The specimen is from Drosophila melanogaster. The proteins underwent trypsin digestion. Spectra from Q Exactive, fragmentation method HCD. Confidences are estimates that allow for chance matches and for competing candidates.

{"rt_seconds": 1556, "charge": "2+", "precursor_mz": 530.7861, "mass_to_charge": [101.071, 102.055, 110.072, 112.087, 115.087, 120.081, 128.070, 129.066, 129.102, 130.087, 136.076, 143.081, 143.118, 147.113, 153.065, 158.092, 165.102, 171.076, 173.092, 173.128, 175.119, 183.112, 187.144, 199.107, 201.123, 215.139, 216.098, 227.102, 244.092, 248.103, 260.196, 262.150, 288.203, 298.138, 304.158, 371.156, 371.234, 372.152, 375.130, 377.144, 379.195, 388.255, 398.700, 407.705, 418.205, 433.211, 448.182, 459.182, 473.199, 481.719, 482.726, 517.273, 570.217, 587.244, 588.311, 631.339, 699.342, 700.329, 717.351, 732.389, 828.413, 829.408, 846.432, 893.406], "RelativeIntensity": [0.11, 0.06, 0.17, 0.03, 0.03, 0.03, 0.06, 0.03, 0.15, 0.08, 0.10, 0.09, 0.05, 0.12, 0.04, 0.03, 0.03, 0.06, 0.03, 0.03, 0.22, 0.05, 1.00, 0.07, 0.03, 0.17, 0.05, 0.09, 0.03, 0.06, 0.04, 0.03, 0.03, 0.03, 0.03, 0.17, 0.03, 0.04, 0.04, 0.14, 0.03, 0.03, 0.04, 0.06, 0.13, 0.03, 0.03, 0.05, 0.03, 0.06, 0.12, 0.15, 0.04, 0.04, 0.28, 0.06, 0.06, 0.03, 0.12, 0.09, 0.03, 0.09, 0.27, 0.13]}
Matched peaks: 147.113 (y1); 260.196 (y2); 388.255 (y3); 631.339 (y5); 732.389 (y6); 846.432 (y7); 215.139 (b2); 129.102 (y1-H2O); 130.087 (y1-NH3); 828.413 (y7-H2O); 829.408 (y7-NH3); 187.144 (a2); 372.152 (int NEQ); 459.182 (int NTNE); 473.199 (int TNEQ); 101.071 (imm. Q); 102.055 (imm. E)
Top candidate: TLNTNEQIK (very strong, 99%)
PTMs: none
Elemental formula: C44H77N13O17
Monoisotopic mass: 1059.5560 Da
Precursor error: +1.5 ppm
Matched intensity: 43%
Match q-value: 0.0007
Neutral mass: 1059.558 Da